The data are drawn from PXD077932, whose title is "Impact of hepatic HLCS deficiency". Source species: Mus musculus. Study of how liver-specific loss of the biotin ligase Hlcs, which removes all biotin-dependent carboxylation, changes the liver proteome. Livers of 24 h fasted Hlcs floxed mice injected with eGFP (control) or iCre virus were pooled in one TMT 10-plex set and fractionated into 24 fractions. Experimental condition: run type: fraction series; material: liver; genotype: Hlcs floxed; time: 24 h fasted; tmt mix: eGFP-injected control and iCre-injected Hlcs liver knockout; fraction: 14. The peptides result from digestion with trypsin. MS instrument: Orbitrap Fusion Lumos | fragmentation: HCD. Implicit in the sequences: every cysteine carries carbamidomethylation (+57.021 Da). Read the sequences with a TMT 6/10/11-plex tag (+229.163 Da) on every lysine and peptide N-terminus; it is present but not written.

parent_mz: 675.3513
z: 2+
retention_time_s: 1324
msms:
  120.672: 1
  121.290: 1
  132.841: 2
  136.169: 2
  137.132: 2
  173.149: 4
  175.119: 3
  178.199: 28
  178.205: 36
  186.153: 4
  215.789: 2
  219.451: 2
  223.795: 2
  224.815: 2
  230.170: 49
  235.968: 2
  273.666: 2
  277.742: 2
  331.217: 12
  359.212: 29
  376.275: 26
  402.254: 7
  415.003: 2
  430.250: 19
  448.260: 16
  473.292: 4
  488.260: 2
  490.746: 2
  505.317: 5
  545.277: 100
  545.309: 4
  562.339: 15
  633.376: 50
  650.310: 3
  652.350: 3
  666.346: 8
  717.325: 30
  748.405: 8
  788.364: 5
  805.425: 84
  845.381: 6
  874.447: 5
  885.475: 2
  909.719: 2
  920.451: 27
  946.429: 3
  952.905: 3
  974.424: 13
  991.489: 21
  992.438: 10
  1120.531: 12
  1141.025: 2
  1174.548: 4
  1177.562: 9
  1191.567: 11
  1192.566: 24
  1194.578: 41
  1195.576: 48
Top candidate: EAN[Deamidated]GDAGEK
Estimated confidence: 99%
Modified residues: deamidation on N3; Monoisotopic mass: 1348.6876 Da; Mass error: +0.3 ppm; Backbone bonds with an ion: 8 of 8; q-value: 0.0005; From protein: Nucleolar RNA helicase 2 (Ddx21, Q9JIK5); Taxon: Mus musculus; Precursor neutral mass: 1348.688 Da
What each peak is:
tag ion: 230.170
a1+: 331.217
b1+: 359.212
y1+: 376.275
a2+: 402.254
b2+: 430.250
y2+: 505.317
b3+: 545.277
y3-NH3+: 545.309
y3+: 562.339
y4+: 633.376
precursor-H2O++: 666.346
b5+: 717.325
y5+: 748.405
b6+: 788.364
y6+: 805.425
b7+: 845.381
y7+: 920.451
a8+: 946.429
b8+: 974.424
y8+: 991.489